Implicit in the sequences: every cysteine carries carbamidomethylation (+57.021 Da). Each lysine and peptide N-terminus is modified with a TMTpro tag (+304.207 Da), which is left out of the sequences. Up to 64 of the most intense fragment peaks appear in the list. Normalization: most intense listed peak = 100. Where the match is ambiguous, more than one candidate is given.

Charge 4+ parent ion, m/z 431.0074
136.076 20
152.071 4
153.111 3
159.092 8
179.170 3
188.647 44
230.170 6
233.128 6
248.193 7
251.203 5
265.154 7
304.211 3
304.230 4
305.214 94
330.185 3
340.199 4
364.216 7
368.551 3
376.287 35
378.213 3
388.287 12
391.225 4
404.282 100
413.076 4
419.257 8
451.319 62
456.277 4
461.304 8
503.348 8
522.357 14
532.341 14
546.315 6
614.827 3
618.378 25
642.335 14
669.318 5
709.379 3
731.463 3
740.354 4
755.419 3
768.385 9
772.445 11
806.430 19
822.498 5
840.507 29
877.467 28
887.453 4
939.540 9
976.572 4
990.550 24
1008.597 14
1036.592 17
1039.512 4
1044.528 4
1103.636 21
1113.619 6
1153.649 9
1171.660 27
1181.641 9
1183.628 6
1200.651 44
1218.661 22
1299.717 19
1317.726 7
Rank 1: unidentified
Observed mass: 1720.000 Da

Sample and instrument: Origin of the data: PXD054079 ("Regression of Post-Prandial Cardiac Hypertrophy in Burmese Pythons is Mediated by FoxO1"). Organism of origin: Python bivittatus. Sample details: material: heart ventricle tissue; mixed: pooled feeding timepoints (TMT multiplex). Proteins were cut into peptides with trypsin. Data were collected on Q Exactive HF-X. Note that fragments of known charge are reported as if singly charged.